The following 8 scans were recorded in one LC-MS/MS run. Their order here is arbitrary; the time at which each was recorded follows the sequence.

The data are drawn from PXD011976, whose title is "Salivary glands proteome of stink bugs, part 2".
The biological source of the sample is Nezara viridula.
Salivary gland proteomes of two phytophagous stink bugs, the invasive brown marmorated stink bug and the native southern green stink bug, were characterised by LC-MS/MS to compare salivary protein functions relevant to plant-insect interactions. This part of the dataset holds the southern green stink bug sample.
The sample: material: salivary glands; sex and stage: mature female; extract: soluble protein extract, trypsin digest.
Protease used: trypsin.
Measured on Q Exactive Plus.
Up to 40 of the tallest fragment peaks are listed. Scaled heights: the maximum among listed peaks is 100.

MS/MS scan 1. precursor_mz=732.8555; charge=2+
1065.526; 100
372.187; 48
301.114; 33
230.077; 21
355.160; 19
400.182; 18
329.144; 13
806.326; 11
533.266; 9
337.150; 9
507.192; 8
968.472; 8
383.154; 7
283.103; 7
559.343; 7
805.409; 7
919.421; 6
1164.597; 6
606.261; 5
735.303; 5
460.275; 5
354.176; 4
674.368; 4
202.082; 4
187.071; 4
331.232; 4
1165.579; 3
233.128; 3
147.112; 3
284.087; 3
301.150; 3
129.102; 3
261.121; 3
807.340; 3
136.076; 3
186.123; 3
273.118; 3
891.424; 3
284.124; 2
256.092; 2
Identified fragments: y(1)-18 = 129.102; immonium Y = 136.076; y(1) = 147.112; b(2) = 187.071; int(N(deam)N-28) = 202.082; int(N(deam)N) = 230.077; int(PY-28) = 233.128; int(PY) = 261.121; a(3) = 273.118; b(3)-18 = 283.103; b(3)-17 = 284.087; b(3) = 301.114; int(N(deam)NV) = 329.144; y(3) = 331.232; a(4) = 372.187; b(4)-17 = 383.154; b(4) = 400.182; y(4) = 460.275; int(PYMD) = 507.192; y(9)^2+ = 533.266; y(5) = 559.343; int(PYMDV) = 606.261; y(6) = 674.368; int(PYMDVE) = 735.303; y(7) = 805.409; y(8) = 968.472; y(9) = 1065.526; y(10) = 1164.597
Putative IDs:
1) AN(deam)NVPYMDVEALK (98%)
Elution time: 38.0 minutes

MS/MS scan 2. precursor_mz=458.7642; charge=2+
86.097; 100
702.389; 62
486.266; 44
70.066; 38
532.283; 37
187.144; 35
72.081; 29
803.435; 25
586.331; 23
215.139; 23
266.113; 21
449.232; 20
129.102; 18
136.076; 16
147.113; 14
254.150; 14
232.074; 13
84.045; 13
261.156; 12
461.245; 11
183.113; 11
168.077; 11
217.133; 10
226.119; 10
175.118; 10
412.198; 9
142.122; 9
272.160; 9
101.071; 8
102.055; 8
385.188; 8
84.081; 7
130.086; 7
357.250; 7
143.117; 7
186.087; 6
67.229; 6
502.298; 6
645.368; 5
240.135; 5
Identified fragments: immonium Q-17 = 84.045; immonium L/I = 86.097; immonium Q = 101.071; y(1) = 175.118; int(QG) = 186.087; a(2) = 187.144; b(2) = 215.139; b(3)-18 = 254.150; b(3) = 272.160; y(4) = 461.245; y(5) = 532.283; y(6) = 645.368; y(7) = 702.389; y(8) = 803.435
Putative IDs:
1) ITGIATQGR (99%)
Elution time: 15.5 minutes

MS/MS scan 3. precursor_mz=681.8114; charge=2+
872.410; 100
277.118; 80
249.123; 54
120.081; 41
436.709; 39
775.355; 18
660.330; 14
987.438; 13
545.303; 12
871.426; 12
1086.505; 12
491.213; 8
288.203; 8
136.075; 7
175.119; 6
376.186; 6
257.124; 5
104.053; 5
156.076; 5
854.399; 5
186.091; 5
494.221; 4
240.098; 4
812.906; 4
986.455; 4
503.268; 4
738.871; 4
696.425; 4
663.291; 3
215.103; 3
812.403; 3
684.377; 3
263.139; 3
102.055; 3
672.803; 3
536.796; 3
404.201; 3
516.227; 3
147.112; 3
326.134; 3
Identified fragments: immonium E = 102.055; immonium F = 120.081; y(1) = 175.119; int(VD) = 215.103; a(2) = 249.123; b(2) = 277.118; y(2) = 288.203; b(3) = 376.186; y(7)^2+ = 436.709; b(4) = 491.213; y(8)^2+ = 494.221; y(4) = 545.303; y(5) = 660.330; precursor-18^2+ = 672.803; y(6) = 775.355; y(7)-18 = 854.399; y(7) = 872.410; y(8) = 987.438; y(9) = 1086.505
Putative IDs:
1) FEVDPN(deam)DQEIR (99%)
Elution time: 26.2 minutes

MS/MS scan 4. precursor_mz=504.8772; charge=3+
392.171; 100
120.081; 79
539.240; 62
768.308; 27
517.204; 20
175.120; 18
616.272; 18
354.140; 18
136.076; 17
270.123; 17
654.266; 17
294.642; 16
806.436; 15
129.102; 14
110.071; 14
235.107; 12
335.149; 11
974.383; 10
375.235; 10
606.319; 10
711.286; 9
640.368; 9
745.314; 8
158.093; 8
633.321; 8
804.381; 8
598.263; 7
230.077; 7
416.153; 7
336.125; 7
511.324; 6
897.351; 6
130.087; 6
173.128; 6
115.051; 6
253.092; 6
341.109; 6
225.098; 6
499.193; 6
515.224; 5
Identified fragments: immonium H = 110.071; int(GG) = 115.051; immonium F = 120.081; immonium Y = 136.076; y(1)-17 = 158.093; y(1) = 175.120; int(N(deam)H-28) = 225.098; int(GGD) = 230.077; int(N(deam)H) = 253.092; y(4)^2+ = 270.123; y(2) = 335.149; b(3) = 354.140; y(3) = 392.171; int(N(deam)HY) = 416.153; int(N(deam)HYV) = 515.224; b(4) = 517.204; y(4) = 539.240; b(5)-18 = 598.263; b(5) = 616.272; y(5) = 654.266; y(6) = 711.286; b(6) = 745.314; y(7) = 768.308; y(8) = 897.351; b(9) = 974.383
Putative IDs:
1) TN(deam)HYVEGGDFGC(cam)R (95%)
Elution time: 19.4 minutes

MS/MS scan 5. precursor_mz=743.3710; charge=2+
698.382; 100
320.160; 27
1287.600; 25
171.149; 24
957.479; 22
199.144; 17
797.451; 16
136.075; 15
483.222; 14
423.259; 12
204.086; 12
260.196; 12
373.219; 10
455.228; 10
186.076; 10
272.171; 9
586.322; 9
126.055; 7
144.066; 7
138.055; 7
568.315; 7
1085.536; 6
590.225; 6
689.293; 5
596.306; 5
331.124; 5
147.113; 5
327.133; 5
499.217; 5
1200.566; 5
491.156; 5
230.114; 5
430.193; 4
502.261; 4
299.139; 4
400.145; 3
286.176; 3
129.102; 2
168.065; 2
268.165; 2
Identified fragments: a(2) = 171.149; b(2) = 199.144; b(3)-18 = 268.165; y(2) = 272.171; b(3) = 286.176; int(SN(deam)Q) = 331.124; y(3) = 373.219; int(VSN(deam)Q) = 430.193; int(SN(deam)QC(cam)) = 491.156; y(4) = 502.261; b(6) = 689.293; y(6) = 698.382; y(7) = 797.451; y(8) = 957.479; y(9) = 1085.536; y(10) = 1200.566; y(11) = 1287.600
Putative IDs:
1) VVSN(deam)QC(cam)VPVETPR (99%)
Elution time: 21.9 minutes

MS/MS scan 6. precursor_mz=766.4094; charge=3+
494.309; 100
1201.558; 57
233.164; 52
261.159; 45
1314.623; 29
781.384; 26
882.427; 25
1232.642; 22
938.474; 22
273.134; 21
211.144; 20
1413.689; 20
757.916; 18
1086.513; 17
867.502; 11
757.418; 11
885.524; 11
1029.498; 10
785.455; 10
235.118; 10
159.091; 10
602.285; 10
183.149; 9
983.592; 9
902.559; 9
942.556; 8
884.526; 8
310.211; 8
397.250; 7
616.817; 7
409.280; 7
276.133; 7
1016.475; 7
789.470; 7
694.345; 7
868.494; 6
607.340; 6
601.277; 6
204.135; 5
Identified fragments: int(PL-28) = 183.149; int(PL) = 211.144; a(2) = 233.164; int(PH) = 235.118; b(2) = 261.159; int(PLV) = 310.211; y(3) = 397.250; int(PLVV) = 409.280; y(4) = 494.309; y(11)^2+ = 601.277; y(7) = 781.384; b(7) = 785.455; b(8)-17 = 867.502; y(8) = 882.427; b(8) = 884.526; b(9) = 983.592; y(9) = 1029.498; y(10) = 1086.513; y(11) = 1201.558; y(12) = 1314.623; y(13) = 1413.689
Putative IDs:
1) IFLNSPLVVLN(deam)GFTGDDPHIK (99%)
Elution time: 52.7 minutes

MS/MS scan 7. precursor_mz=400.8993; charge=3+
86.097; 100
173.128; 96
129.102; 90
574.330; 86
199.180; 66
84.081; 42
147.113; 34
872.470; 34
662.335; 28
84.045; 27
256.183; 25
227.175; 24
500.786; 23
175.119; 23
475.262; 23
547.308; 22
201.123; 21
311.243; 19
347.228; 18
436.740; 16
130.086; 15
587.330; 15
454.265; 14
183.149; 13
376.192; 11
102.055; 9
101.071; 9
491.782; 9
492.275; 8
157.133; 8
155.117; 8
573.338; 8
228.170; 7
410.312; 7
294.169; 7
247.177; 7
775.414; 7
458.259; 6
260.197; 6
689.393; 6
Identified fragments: immonium E-18 = 84.045; immonium K-17 = 84.081; immonium L/I = 86.097; immonium E = 102.055; y(1)-18 = 129.102; y(1)-17 = 130.086; y(1) = 147.113; a(2) = 173.128; b(2) = 201.123; int(VK) = 228.170; y(2) = 260.197; y(3) = 347.228; y(8)^2+ = 436.740; int(KPID) = 454.265; y(4)-18 = 458.259; y(9)-18^2+ = 491.782; y(9)-17^2+ = 492.275; y(9)^2+ = 500.786; y(5) = 547.308; y(6) = 662.335; y(7) = 775.414; y(8) = 872.470
Putative IDs:
1) TVKPIDAESIK (99%)
Elution time: 19.0 minutes

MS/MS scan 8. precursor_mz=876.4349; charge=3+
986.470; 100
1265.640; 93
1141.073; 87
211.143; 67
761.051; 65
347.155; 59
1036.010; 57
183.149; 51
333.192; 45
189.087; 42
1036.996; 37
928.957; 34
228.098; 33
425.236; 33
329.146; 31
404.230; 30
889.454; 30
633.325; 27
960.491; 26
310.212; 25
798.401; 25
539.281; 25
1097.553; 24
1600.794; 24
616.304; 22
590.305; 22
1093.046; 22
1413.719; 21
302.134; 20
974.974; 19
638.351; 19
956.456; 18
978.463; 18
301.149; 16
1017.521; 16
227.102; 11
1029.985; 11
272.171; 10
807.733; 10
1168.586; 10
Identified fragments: int(PL-28) = 183.149; b(2) = 189.087; int(PL) = 211.143; b(3)-18 = 228.098; int(PLV) = 310.212; b(4)-18 = 329.146; y(2) = 333.192; b(4) = 347.155; y(3) = 404.230; int(PLVN(deam)) = 425.236; b(6)-18 = 539.281; y(4) = 590.305; y(11)^2+ = 633.325; b(7)-18 = 638.351; y(7) = 889.454; y(17)^2+ = 928.957; b(10) = 956.456; y(8) = 960.491; y(18)^2+ = 986.470; y(19)^2+ = 1036.010; y(9) = 1097.553; y(21)^2+ = 1141.073; y(10) = 1168.586; y(11) = 1265.640; y(14) = 1600.794
Putative IDs:
1) STGTPLVN(deam)GQASTFPAHAGELWAWK (99%)
Elution time: 47.5 minutes